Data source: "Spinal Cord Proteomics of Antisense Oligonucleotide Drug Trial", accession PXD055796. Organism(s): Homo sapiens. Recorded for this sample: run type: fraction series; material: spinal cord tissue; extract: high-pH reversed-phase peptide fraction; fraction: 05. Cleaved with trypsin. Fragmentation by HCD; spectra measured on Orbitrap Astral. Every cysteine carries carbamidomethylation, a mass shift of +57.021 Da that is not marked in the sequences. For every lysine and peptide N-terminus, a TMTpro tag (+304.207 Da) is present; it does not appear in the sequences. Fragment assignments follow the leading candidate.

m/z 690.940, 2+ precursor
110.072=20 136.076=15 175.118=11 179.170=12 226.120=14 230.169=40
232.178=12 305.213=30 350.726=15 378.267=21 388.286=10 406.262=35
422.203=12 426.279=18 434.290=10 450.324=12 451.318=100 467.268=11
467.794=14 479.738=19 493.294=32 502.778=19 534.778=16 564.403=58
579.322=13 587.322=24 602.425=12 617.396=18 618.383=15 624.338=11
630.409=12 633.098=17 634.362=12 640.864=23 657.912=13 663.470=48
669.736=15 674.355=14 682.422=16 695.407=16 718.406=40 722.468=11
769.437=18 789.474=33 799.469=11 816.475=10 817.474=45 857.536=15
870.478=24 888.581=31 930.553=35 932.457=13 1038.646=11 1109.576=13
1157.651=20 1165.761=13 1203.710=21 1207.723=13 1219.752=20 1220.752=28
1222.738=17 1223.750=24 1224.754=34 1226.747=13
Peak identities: 451.32 y1 +K, 564.40 y2 +I, 663.47 y3 +V, 888.58 y5 +PQ, 406.26 b1 +T, 493.29 b2 +S, 718.41 b4 +PQ, 817.47 b5 +V, 930.55 b6 +I, 434.29 y1-NH3, 799.47 b5-H2O, 378.27 a1, 789.47 a5, 682.42 p-NH3^2, 305.21 intact tag
Peptide call: TSPQVIK - strong
Calculated monoisotopic mass: 1379.8633 Da
Share of listed intensity explained: 40%
Backbone bonds with an ion: 5 of 6
From protein: Delta-1-pyrroline-5-carboxylate dehydrogenase, mitochondrial (ALDH4A1, P30038)
Residues: 542-548
Measured neutral mass: 1379.865 Da
Peptide ends: one end was not made by the enzyme